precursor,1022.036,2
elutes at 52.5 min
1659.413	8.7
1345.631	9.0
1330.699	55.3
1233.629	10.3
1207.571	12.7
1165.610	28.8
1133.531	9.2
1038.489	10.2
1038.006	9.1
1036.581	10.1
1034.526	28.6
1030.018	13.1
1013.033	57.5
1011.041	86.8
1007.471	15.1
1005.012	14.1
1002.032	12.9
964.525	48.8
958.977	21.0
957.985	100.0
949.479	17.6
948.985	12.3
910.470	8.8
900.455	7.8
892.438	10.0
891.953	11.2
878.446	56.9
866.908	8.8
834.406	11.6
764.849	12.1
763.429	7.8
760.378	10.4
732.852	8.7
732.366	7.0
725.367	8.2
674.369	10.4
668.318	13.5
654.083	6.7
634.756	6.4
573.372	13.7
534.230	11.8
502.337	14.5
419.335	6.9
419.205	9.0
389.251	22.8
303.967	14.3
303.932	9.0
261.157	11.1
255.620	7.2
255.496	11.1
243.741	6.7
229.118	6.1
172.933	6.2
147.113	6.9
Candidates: none found

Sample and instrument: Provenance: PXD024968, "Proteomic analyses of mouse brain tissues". Sample origin: Mus musculus. Proteins were digested with trypsin. Fragmentation was carried out by HCD, with Q Exactive HF as the instrument.